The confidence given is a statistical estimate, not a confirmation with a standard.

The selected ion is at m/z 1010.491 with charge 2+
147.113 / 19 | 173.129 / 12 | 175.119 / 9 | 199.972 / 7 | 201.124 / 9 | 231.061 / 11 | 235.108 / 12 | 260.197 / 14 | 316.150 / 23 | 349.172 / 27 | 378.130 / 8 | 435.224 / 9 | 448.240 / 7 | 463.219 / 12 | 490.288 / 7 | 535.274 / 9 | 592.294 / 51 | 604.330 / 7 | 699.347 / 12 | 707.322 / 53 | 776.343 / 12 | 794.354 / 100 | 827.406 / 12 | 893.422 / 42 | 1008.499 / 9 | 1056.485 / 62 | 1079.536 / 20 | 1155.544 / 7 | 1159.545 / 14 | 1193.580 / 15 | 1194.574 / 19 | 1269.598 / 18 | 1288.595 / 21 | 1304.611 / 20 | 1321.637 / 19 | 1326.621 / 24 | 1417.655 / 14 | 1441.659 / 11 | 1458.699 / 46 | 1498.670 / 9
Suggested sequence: TVDFVHQNAFEQNTEIK (prob. 99%)
Modified residues: none
Chemical formula: C89H134N24O30
Matched intensity: 41%
Cleavages seen: 14 of 16
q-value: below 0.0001
Protein match: Leucine-rich repeat domain-containing protein (FUT82_03380, A0A0B7GWD2)
Observed mass: 2018.967 Da
Order taken from the database: T1-V2, T14-E15
Assigned peaks:
m/z 147.113: y1
m/z 173.129: a2
m/z 201.124: b2
m/z 260.197: y2
m/z 316.150: b3
m/z 435.224: a4
m/z 463.219: b4
m/z 490.288: y4
m/z 604.330: y5
m/z 699.347: b6
m/z 827.406: b7
m/z 1008.499: y8
m/z 1079.536: y9
m/z 1159.545: b10
m/z 1193.580: y10
m/z 1194.574: y10 iso1
m/z 1288.595: b11
m/z 1304.611: y11-NH3
m/z 1321.637: y11
m/z 1441.659: y12-NH3
m/z 1458.699: y12

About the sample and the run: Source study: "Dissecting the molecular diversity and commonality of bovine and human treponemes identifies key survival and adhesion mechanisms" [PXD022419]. The sample: organism: Treponema phagedenis; material: cell pellet. Proteolysis: trypsin. The peptides were measured on Q Exactive.